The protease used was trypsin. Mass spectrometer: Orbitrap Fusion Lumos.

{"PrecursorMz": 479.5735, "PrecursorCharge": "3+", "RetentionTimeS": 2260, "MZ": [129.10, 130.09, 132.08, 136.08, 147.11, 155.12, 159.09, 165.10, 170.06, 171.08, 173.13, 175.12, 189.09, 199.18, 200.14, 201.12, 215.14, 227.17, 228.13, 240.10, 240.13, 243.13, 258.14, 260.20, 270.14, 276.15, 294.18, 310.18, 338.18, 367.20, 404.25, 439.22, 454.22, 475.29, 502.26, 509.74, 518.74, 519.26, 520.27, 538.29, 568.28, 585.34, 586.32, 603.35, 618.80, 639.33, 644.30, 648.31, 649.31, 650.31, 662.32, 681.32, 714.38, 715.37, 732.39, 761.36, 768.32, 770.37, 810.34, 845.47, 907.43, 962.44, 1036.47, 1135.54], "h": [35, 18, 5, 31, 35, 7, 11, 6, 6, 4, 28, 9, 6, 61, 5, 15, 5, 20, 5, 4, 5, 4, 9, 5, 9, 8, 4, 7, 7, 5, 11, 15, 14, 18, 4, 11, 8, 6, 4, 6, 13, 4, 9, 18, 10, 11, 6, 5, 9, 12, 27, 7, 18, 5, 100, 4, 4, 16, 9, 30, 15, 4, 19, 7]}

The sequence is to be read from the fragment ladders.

The precursor m/z of 479.5735 at charge 3+ translates to a neutral mass of 1435.699 Da.

The y-ion series, read from the C-terminus, with a start of 19.018 (water plus a proton):
y1 147.11: +128.09 = K
y2 276.15: +129.04 = E
y3 439.22: +163.07 = Y
y4 538.29: +99.07 = V
y5 639.33: +101.04 = T
y6 770.37: +131.04 = M
y7 907.43: +137.06 = H
y8 1036.47: +129.04 = E
y9 1135.54: +99.07 = V
MH+ minus the last y ion: 301.17 = an unread stretch

These singly charged ions give only part of the sequence: {301.17}VEHMTVYEK.

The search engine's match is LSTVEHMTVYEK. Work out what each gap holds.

- LST: calculated 301.164, observed 301.17
Total: 1435.702 Da calculated, 1435.699 Da from the precursor.

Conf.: 0.99
Explained peaks:
y1-H2O: 129.10
y1-NH3: 130.09
Imm-Y: 136.08
y1: 147.11
a2: 173.13
b2: 201.12
y2-H2O: 258.14
y2: 276.15
y3: 439.22
y7(2+): 454.22
y8-H2O(2+): 509.74
y8(2+): 518.74
y4-H2O: 520.27
y4: 538.29
y9(2+): 568.28
y10(2+): 618.80
y5: 639.33
y11(2+): 662.32
y6: 770.37
y7: 907.43
y8: 1036.47
y9: 1135.54